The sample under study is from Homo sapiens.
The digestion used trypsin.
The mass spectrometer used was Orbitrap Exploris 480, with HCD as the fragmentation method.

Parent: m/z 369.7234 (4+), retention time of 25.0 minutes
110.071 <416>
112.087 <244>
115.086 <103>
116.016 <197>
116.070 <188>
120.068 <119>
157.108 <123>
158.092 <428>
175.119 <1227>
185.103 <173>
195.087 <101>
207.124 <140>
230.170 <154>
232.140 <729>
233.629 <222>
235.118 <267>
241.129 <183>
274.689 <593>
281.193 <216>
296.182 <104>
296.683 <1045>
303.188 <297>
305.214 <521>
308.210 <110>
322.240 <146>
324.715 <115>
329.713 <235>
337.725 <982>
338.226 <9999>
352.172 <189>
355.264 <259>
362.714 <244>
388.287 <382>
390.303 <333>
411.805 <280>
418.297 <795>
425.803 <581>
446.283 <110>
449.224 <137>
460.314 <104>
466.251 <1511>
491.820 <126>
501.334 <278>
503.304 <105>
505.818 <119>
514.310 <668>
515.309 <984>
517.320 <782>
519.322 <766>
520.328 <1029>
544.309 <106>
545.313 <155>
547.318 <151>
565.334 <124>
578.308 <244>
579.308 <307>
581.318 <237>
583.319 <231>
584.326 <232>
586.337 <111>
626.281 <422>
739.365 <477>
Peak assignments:
175.119 → y1 +R
232.140 → y2 +G
185.103 → y3++ +H
466.251 → y4 +P
233.629 → y4++
626.281 → y5 +C(+57.02)
739.365 → y6 +L
425.803 → b2++ +(+304.21)-K(+304.21)L
505.818 → b3++ +C(+57.02)
157.108 → y1-H2O
158.092 → y1-NH3
352.172 → y3-NH3
449.224 → y4-NH3
110.071 → imm(H)
112.087 → imm(R-NH3)
305.214 → intact tag
Match: (+304.21)-K(+304.21)LC(+57.02)PHGR
Certainty: confident, 99%
PTMs: a TMTpro tag on the N-terminus, a TMTpro tag on K1 and carbamidomethylation on C3
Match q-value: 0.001
From protein: Fibrillin-1 (FBN1, P35555)
Observed mass: 1474.864 Da